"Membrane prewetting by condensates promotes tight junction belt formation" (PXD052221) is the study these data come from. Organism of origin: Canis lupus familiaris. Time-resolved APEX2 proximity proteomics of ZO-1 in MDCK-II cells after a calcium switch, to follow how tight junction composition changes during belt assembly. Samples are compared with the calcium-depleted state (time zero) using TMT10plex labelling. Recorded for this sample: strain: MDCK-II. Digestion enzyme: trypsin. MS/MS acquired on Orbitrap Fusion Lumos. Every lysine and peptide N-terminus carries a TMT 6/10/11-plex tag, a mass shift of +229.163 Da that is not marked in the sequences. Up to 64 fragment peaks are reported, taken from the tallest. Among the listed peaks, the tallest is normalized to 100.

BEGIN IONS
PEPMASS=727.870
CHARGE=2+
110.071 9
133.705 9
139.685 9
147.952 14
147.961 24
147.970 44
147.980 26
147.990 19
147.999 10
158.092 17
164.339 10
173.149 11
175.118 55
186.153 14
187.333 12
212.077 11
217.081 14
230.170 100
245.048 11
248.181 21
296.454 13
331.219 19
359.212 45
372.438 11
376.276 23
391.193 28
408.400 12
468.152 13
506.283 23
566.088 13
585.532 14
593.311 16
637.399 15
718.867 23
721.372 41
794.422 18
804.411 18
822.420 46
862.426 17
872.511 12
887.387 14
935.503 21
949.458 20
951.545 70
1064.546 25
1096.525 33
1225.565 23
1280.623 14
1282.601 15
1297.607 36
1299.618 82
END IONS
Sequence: EFSQTLESER, confident, 99%
Monoisotopic mass: 1453.7252 Da; Intensity explained: 48%; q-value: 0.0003; Observed mass: 1453.725 Da; Residues whose order the peaks leave open: S8-E9
Peaks accounted for: 158.092 y1-NH3+; 175.118 y1+; 230.170 intact tag; 331.219 a1+; 359.212 b1+; 391.193 y3+; 506.283 b2+; 593.311 b3+; 718.867 p-H2O++; 721.372 b4+; 794.422 a5+; 804.411 b5-H2O+; 822.420 b5+; 862.426 y7+; 935.503 b6+; 949.458 y8+; 1064.546 b7+; 1096.525 y9+; 1280.623 b9+